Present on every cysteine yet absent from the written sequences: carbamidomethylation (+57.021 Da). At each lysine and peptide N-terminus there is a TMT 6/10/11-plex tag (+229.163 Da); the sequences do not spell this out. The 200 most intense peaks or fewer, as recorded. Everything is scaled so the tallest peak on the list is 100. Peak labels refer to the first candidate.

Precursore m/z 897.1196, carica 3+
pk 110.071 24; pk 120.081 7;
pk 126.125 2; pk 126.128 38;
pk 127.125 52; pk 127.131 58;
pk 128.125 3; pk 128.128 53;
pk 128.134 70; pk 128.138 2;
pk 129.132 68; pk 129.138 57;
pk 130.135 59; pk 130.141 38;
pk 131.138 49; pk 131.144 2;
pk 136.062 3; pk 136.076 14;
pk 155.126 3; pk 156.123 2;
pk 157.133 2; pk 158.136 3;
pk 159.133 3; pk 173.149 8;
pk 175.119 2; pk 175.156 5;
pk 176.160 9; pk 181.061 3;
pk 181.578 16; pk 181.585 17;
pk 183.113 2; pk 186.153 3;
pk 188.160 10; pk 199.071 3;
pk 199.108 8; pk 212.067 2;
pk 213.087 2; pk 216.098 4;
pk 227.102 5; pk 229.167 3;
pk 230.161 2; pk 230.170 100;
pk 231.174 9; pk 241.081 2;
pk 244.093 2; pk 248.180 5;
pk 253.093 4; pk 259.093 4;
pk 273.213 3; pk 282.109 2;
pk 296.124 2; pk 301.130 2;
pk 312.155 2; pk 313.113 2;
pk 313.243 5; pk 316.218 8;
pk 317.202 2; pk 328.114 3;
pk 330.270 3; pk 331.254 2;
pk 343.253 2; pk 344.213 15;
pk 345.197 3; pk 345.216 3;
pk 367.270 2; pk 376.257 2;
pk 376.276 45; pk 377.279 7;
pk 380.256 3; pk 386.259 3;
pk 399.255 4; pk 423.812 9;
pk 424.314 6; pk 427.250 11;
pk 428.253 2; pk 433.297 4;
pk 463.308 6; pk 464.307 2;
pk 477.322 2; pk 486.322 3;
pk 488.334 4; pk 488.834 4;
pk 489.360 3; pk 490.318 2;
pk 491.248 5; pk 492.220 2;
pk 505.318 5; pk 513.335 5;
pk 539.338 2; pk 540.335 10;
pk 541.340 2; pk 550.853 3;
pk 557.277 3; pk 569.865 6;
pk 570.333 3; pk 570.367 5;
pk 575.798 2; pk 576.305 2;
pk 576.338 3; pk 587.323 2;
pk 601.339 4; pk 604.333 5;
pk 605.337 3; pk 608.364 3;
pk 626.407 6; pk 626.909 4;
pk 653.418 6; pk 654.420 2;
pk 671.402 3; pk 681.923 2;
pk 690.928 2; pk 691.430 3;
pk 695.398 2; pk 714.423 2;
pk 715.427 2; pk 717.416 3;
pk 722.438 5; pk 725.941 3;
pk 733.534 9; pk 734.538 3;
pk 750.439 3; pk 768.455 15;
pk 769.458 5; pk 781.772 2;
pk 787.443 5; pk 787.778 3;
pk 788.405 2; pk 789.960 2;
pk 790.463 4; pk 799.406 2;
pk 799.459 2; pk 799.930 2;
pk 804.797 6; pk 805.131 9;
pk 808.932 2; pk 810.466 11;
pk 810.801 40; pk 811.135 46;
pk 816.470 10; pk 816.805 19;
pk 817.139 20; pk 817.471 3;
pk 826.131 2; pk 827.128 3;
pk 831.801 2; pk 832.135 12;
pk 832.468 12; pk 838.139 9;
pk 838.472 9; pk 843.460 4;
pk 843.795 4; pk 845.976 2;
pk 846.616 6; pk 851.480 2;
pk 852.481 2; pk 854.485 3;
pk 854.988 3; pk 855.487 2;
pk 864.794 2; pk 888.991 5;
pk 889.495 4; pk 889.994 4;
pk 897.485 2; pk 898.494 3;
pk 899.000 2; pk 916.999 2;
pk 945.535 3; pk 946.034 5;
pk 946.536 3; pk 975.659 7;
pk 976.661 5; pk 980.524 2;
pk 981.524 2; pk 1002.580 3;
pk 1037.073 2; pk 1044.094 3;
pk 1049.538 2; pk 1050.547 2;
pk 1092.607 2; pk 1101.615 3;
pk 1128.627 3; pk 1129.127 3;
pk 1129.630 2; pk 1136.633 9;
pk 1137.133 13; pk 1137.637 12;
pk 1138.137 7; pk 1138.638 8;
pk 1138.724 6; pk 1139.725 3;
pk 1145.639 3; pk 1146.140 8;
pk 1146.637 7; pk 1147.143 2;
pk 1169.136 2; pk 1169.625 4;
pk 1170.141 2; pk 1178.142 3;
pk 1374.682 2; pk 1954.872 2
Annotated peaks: 376.28 is y1, 733.53 is y2, 367.27 is y2^2, 846.62 is y3, 423.81 is y3^2, 975.66 is y4, 488.33 is y4^2, 1138.72 is y5, 569.87 is y5^2, 626.41 is y6^2, 690.93 is y7^2, 344.21 is b1, 491.25 is b2, 604.33 is b3, 717.42 is b4, 681.92 is y7-18^2, 789.96 is y9-98^2, 854.49 is y10-98^2, 427.25 is b2-64, 540.34 is b3-64, 653.42 is b4-64, 316.22 is a1, 576.34 is a3, 136.08 is immonium Y, 230.17 is intact tag, 126.13 is tag reporter, 126.13 is tag reporter, 127.13 is tag reporter, 127.13 is tag reporter, 128.13 is tag reporter, 128.13 is tag reporter, 128.13 is tag reporter, 128.14 is tag reporter, 129.13 is tag reporter, 129.14 is tag reporter, 130.14 is tag reporter, 130.14 is tag reporter, 131.14 is tag reporter, 131.14 is tag reporter, 231.17 is intact tag iso1, 345.22 is b1 iso1, 377.28 is y1 iso1, 424.31 is y3^2 iso1, 428.25 is b2-64 iso1, 488.83 is y4^2 iso1, 541.34 is b3-64 iso1, 570.37 is y5^2 iso1, 605.34 is b3 iso1, 626.91 is y6^2 iso1, 654.42 is b4-64 iso1, 691.43 is y7^2 iso1, 734.54 is y2 iso1, 790.46 is y9-98^2 iso1, 854.99 is y10-98^2 iso1, 855.49 is y10-98^2 iso2, 976.66 is y4 iso1, 1139.73 is y5 iso1
Assignment: NM(ox)LLS(ph)EES(ph)ELYEIKK - very high
Intensity explained: 56%; Bonds covered: 11 of 14; Protein: Uncharacterized protein (PF3D7_1003000, Q8IK06); Position in protein: 778-792; Protein's organism: Plasmodium falciparum; Observed mass: 2688.337 Da; Order not shown by the fragments: S5-S8

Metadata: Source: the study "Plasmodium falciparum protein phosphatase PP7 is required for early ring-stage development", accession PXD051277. This one is from Plasmodium falciparum 3D7. Sample conditions: strain: 3D7 DiCre PP7-HA:loxP; material: schizonts (saponin-lysed parasite pellet); medium: RPMI 1640 with Albumax II in human erythrocytes; extract: SMOAC phosphopeptide enrichment, basic reversed-phase fractionation; tmt channels: vehicle (DMSO) vs rapamycin-induced PP7 disruption, 5 each; fraction: fraction 4. Proteolysis was carried out with trypsin. The measurements used Orbitrap Eclipse as the mass spectrometer and HCD for fragmentation.